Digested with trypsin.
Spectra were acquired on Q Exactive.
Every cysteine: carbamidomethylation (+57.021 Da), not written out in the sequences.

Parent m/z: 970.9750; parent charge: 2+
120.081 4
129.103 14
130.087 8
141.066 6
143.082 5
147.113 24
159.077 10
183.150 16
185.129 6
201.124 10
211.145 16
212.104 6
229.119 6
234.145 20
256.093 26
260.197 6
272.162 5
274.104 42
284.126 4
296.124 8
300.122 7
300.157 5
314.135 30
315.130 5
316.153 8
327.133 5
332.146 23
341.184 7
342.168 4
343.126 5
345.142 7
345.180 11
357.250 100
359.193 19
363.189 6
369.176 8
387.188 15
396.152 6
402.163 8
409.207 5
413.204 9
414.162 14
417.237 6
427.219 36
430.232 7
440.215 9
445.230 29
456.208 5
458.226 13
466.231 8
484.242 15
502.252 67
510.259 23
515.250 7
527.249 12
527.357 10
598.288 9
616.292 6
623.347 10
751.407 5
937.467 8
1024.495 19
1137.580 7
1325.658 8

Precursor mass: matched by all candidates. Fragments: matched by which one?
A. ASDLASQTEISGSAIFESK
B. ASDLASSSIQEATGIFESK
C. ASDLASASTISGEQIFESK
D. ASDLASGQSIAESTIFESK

Pick C, ASDLASASTISGEQIFESK. In terms of matched b and y ions, the counts are 9 for A, 9 for B, 15 for C and 9 for D.

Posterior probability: 0.99
Annotated peaks: {"imm F": 120.081, "y1-H2O+": 129.103, "y1-NH3+": 130.087, "b2-H2O+": 141.066, "y1+": 147.113, "b2+": 159.077, "y2+": 234.145, "b3-H2O+": 256.093, "internal-LAS": 272.162, "b3+": 274.104, "internal-DLA": 300.157, "internal-GEQ": 315.130, "internal-SDL": 316.153, "y3-H2O+": 345.180, "a4+": 359.193, "y3+": 363.189, "b4-H2O+": 369.176, "b4+": 387.188, "internal-SGEQ": 402.163, "a5+": 430.232, "b5-H2O+": 440.215, "b5+": 458.226, "y4+": 510.259, "b6-H2O+": 527.249, "b7-H2O+": 598.288, "b7+": 616.292, "y5+": 623.347, "y6+": 751.407, "y8+": 937.467, "y9+": 1024.495, "y10+": 1137.580, "y12+": 1325.658}